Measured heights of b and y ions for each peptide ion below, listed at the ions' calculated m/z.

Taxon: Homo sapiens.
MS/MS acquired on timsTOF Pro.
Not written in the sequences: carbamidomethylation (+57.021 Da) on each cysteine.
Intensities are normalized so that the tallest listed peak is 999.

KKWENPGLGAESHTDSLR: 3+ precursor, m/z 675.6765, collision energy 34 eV
257.197 [999] b_2
375.235 [950] y_3
443.277 [579] b_3
490.262 [900] y_4
536.755 [876] y_10^2+
591.310 [703] y_5
593.297 [740] y_11^2+
605.814 [728] b_11^2+
621.807 [617] y_12^2+
649.330 [876] b_12^2+
670.334 [814] y_13^2+
686.362 [506] b_5
727.355 [740] y_14^2+
728.369 [728] y_6
783.415 [136] b_6
791.876 [629] y_15^2+
815.401 [542] y_7
840.436 [259] b_7
884.916 [592] y_16^2+
925.955 [321] b_17^2+
944.443 [542] y_8
948.964 [247] y_17^2+
953.520 [432] b_8
1010.542 [247] b_9
1015.480 [271] y_9
1072.502 [617] y_10
1339.660 [308] y_13

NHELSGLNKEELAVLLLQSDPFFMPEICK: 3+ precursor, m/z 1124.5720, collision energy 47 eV
252.109 [119] b_2
307.143 [46] y_2
381.152 [115] b_3
420.228 [220] y_3
494.236 [46] b_4
549.270 [261] y_4
561.781 [197] b_10^2+
581.268 [151] b_5
626.302 [312] b_11^2+
646.323 [999] y_5
682.844 [165] b_12^2+
718.362 [220] b_13^2+
749.839 [229] y_12^2+
751.373 [105] b_7
767.897 [284] b_14^2+
777.363 [472] y_6
806.381 [110] y_13^2+
824.439 [522] b_15^2+
865.416 [220] b_8
880.981 [179] b_16^2+
924.432 [206] y_7
937.523 [344] b_17^2+
1001.552 [188] b_18^2+
1102.582 [96] b_20^2+
1125.581 [128] y_19^2+
1168.553 [206] y_9
1224.642 [298] b_22^2+
1283.580 [46] y_10
1298.176 [192] b_23^2+
1311.171 [96] y_22^2+
1363.697 [229] b_24^2+
1364.680 [124] b_12
1370.612 [110] y_11
1476.744 [92] b_26^2+
1498.671 [188] y_12
1533.286 [110] b_27^2+

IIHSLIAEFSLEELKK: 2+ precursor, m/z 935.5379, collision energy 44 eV
364.234 [602] b_3
388.292 [460] y_3
451.266 [650] b_4
517.334 [619] y_4
646.377 [999] y_5
677.434 [919] b_6
759.461 [365] y_6
846.493 [380] y_7
877.514 [872] b_8
993.562 [571] y_8
1122.604 [159] y_9
1193.641 [380] y_10

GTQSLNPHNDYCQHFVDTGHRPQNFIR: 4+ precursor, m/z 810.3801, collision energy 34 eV
287.135 [448] b_3
487.251 [458] b_5
601.294 [427] b_6
613.331 [999] y_10^2+
670.845 [323] y_11^2+
720.379 [989] y_12^2+
793.913 [572] y_13^2+
826.847 [500] b_14^2+
835.406 [572] b_8
862.442 [884] y_14^2+
900.381 [791] b_15^2+
949.449 [250] b_9
1006.487 [333] y_16^2+
1007.429 [687] b_17^2+
1064.476 [323] b_10
1387.570 [229] b_12

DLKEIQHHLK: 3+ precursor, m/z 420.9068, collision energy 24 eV
331.690 [749] y_5^2+
397.256 [437] y_3
452.754 [609] y_7^2+
486.256 [812] b_4
516.801 [921] y_8^2+
534.315 [734] y_4
573.343 [999] y_9^2+
599.340 [156] b_5
662.373 [531] y_5
727.398 [765] b_6
775.457 [593] y_6
864.457 [172] b_7
904.500 [843] y_7

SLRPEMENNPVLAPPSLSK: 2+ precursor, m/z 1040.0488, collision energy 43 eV
347.229 [978] y_3
357.224 [895] b_3
531.314 [666] y_5
628.366 [770] y_6
699.404 [999] y_7
812.488 [958] y_8
1008.609 [833] y_10
1071.489 [250] b_9